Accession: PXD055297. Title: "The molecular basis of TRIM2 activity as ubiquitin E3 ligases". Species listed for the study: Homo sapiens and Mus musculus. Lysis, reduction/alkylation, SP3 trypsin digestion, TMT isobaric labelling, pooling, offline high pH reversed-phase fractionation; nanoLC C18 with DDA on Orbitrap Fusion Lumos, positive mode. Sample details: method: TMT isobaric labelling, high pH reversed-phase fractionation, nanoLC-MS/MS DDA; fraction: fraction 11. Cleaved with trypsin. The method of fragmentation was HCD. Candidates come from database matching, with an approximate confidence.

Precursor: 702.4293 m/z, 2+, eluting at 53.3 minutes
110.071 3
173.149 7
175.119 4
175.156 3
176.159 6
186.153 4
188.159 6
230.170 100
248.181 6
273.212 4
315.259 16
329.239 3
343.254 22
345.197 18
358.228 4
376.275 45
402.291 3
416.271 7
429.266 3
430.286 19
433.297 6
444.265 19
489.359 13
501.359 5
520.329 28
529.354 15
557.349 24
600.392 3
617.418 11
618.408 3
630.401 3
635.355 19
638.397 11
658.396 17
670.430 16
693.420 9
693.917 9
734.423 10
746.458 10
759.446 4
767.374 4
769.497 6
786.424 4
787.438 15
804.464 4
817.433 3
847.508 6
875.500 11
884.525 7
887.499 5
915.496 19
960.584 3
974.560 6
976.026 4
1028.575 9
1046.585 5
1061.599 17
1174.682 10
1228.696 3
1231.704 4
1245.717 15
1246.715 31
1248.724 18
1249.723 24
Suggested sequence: (+229.16)-DVIIVDSGK(+229.16)
Probability: 99%
Modified residues: a TMT 6/10/11-plex tag on the N-terminus and a TMT 6/10/11-plex tag on K9 | Calculated mass: 1402.8437 Da | Precursor mass error: +0.2 ppm | Explained intensity: 47% | From protein: Peptidyl-prolyl cis-trans isomerase B (Ppib, P24369) | Protein's organism: Mus musculus
Fragment annotation:
| m/z | ion |
|---|---|
| 376.275 | y1 |
| 433.297 | y2 |
| 520.329 | y3 |
| 635.355 | y4 |
| 734.423 | y5 |
| 847.508 | y6 |
| 960.584 | y7 |
| 345.197 | b1 |
| 444.265 | b2 |
| 557.349 | b3 |
| 670.430 | b4 |
| 769.497 | b5 |
| 884.525 | b6 |
| 1028.575 | b8 |
| 416.271 | a2 |
| 529.354 | a3 |
| 693.420 | prec-H2O²⁺ |
| 693.917 | prec-NH3²⁺ |
| 230.170 | cleaved tag |